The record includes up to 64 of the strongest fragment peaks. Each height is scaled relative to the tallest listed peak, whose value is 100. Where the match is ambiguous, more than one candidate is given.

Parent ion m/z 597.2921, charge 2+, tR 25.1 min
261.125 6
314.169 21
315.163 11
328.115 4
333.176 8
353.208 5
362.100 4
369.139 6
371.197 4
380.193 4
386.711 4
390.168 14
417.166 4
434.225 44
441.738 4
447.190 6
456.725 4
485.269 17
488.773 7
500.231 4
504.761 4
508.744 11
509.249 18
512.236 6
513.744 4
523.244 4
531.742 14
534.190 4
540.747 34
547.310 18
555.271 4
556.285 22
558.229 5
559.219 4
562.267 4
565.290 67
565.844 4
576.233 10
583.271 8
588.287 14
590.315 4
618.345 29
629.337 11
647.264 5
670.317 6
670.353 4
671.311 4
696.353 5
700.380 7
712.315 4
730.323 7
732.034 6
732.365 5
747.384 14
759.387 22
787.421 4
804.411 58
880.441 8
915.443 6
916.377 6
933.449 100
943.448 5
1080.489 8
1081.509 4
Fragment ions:
933.449  y9
565.290  precursor-64(2+)
804.411  y8
434.225  y4
540.747  y10(2+)
618.345  y6
314.169  int(EAI)
547.310  y5
747.384  y7
531.742  y10-18(2+)
390.168  b3
588.287  precursor-18(2+)
315.163  y3-18
508.744  y10-64(2+)
576.233  b5
333.176  y3
1080.489  y10
583.271  b6-64
261.125  b2
512.236  b5-64
447.190  b4
915.443  y9-18
696.353  b7-64
558.229  b5-18
647.264  b6
First choice: LM[+15.9949]EGEAITEGK, very strong, 99%
PTMs: oxidation on M2
Formula: C49H84N12O20S
Precursor error: +4.3 ppm
Cleavages seen: 8 of 10
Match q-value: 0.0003
Residues whose order the peaks leave open: E9-K11

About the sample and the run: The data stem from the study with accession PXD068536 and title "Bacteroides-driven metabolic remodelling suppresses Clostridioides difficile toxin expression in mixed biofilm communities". Origin (species): Phocaeicola dorei CL02T00C15. Biofilms in SAB+ medium under anaerobic conditions; tryptic digestion; label-free nanoLC (C18 PepSep) coupled to timsTOF Pro in DDA-PASEF mode. Recorded for this sample: strain: CL02T00C15; medium: SAB+ broth. The sample was digested using trypsin. MS used: timsTOF Pro.